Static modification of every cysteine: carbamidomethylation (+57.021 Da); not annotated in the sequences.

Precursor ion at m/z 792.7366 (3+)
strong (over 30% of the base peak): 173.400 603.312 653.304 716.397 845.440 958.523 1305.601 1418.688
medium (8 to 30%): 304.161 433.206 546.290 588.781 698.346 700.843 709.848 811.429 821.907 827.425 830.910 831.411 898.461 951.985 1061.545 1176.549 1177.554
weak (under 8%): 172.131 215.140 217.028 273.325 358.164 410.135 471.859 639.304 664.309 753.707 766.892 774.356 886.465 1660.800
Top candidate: VDRPTELSYDELIELGLEER, confident
Modified residues: none; Error: +1.0 ppm; Explained intensity: 83%; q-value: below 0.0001; Source protein: Sulfoxide reductase catalytic subunit YedY (yedY2, A0A0D8FVU4); Neutral mass: 2375.188 Da; Termini: one end was not made by the enzyme; Order not fixed by the main ion series: V1-E6, Y9-D10, E19-R20
Peaks accounted for: 304.161 is y2, 433.206 is y3, 546.290 is y4, 603.312 is y5, 716.397 is y6, 845.440 is y7, 958.523 is y8, 698.346 is b6, 811.429 is b7, 898.461 is b8, 1176.549 is b10, 588.781 is b10 2+, 1305.601 is b11, 653.304 is b11 2+, 1418.688 is b12, 709.848 is b12 2+, 1660.800 is b14, 830.910 is b14 2+, 827.425 is y7-H2O, 831.411 is y14-NH3 2+, 700.843 is b12-H2O 2+, 821.907 is b14-H2O 2+, 358.164 is internal-DEL, 1177.554 is b10 M+1

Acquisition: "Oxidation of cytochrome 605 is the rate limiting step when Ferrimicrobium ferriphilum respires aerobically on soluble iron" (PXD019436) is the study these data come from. The sample was taken from Ferrimicrobium acidiphilum DSM 19497. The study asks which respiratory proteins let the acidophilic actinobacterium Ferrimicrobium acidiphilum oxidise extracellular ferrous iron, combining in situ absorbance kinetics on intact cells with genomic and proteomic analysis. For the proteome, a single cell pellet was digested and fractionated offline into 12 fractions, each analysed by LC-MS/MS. Sample details: run type: fraction series; strain: DSM 19497; material: cells; fraction: basic reverse phase fraction 07. Proteins were digested with trypsin. The instrument in this experiment was Orbitrap Fusion; ions were fragmented by HCD.